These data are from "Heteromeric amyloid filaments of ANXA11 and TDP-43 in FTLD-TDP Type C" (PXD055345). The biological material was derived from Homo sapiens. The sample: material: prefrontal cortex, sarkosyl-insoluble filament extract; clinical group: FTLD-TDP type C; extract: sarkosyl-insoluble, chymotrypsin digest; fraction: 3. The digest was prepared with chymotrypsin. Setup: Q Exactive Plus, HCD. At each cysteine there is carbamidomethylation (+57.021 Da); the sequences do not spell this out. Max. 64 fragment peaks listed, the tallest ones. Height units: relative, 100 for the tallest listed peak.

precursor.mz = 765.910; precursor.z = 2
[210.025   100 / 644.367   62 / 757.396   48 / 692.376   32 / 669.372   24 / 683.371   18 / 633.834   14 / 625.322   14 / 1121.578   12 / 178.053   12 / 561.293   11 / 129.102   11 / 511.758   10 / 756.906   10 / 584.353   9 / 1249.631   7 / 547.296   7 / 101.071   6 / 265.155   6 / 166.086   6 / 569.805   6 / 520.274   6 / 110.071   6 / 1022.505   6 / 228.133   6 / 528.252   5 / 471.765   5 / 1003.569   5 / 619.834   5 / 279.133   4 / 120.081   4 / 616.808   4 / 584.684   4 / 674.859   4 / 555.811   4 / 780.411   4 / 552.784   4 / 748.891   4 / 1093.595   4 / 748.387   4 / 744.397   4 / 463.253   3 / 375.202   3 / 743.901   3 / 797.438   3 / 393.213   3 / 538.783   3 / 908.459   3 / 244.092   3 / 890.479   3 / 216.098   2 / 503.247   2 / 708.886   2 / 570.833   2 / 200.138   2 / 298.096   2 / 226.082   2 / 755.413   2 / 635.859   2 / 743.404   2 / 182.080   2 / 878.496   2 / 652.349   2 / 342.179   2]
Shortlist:
- NEQRIRQNVQVF (confidence 0.99)
Modifications: none
Calculated mass: 1529.8063 Da
Bond coverage: 10 of 11
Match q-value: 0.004
Observed mass: 1529.805 Da
Residues whose order the peaks leave open: Q3-R4
Labelled peaks: y(10)++ at 644.367, parent-NH3++ at 757.396, b(11)++ at 683.371, b(10)++ at 633.834, b(10)-NH3++ at 625.322, b(9)-NH3+ at 1121.578, b(9)-NH3++ at 561.293, b(8)-NH3++ at 511.758, parent-H2O++ at 756.906, b(10)-NH3+ at 1249.631, imm(Q) at 101.071, y(2)+ at 265.155, y(1)+ at 166.086, b(9)++ at 569.805, b(8)++ at 520.274, b(8)-NH3+ at 1022.505, int(VQ) at 228.133, b(4)+ at 528.252, y(8)+ at 1003.569, imm(F) at 120.081, b(11)-NH3++ at 674.859, b(6)-NH3+ at 780.411, b(7)++ at 463.253, y(3)-H2O+ at 375.202, b(6)+ at 797.438, y(3)+ at 393.213, b(2)+ at 244.092, y(7)+ at 890.479, a(2)+ at 216.098, y(11)++ at 708.886, int(VQ-CO) at 200.138, b(2)-H2O+ at 226.082, y(10)-NH3++ at 635.859, int(QNV) at 342.179